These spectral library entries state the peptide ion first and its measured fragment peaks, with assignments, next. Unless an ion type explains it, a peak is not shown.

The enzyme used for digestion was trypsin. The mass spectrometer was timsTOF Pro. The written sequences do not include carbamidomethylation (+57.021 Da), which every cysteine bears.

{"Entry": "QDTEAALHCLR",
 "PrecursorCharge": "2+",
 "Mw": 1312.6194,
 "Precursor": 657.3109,
 "mz": [216.092,231.096,327.124,420.725,448.232,457.152,474.181,485.255,527.206,528.186,568.268,585.285,598.230,599.224,648.305,648.801,698.366,752.375,769.407,840.441,849.375,969.484,1070.537,1185.557],
 "h": [7,5,10,5,33,10,10,7,14,25,5,66,6,21,62,100,59,10,88,90,5,20,36,9],
 "label": ["a2","TE internal","b3-H2O","y7^2+","y3","b4-NH3","b4","y8^2+","b5-H2O","b5-NH3","y4-NH3","y4","b6-H2O","b6-NH3","parent-H2O^2+","parent-NH3^2+","y5","y6-NH3","y6","y7","b8-NH3","y8","y9","y10"]}
Conf.: 99%

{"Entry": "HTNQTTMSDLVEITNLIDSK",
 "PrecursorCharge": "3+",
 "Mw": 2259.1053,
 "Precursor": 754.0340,
 "mz": [234.139,349.169,451.192,462.248,508.701,582.258,614.782,679.300,683.300,689.375,786.360,790.422,814.334,899.931,903.506,1016.402,1032.549,1101.491,1129.491,1130.485,1131.615,1228.548],
 "h": [11,13,17,14,30,46,65,25,28,83,31,93,14,28,81,73,100,11,29,30,39,19],
 "label": ["y2","y3","b8^2+","y4","b9^2+","b5","b11^2+","b12^2+","b6","y6","b14^2+","y7","b7","b16^2+","y8","b9","y9","a10","b10","b10 iso1","y10","b11"]}
Conf.: 99%

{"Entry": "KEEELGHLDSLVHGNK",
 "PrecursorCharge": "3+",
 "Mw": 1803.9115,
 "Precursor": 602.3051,
 "mz": [318.175,403.188,412.196,455.233,516.220,554.294,560.290,588.805,596.632,612.287,617.292,626.305,645.336,668.313,669.298,686.324,754.417,765.380,774.382,823.383,829.901,830.387,838.912,869.439,982.519],
 "h": [15,12,15,97,23,37,34,58,100,16,15,14,13,16,39,98,37,18,13,27,27,24,69,60,46],
 "label": ["y3","b7-H2O^2+","b7^2+","y4","b4","y5","y10^2+","y11^2+","parent-NH3^3+","b5-NH3","b11-H2O^2+","b11^2+","y12^2+","b6-H2O","b6-NH3","b6","y7","y14-H2O^2+","y14^2+","b7","b15^2+","y15-NH3^2+","y15^2+","y8","y9"]}
Conf.: 99%

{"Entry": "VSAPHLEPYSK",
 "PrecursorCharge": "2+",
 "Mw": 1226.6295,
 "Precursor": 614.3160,
 "mz": [306.154,437.220,477.231,477.246,485.751,494.257,521.266,556.278,564.780,605.338,623.298,734.373,736.381,873.444,953.460,970.485],
 "h": [23,53,16,18,72,48,15,15,64,41,19,100,57,62,18,23],
 "label": ["APH internal","y7^2+","y4-NH3","y8-NH3^2+","y8^2+","y4","y9^2+","y10-NH3^2+","y10^2+","b6","y5","b7","y6","y7","y8-NH3","y8"]}
Conf.: 99%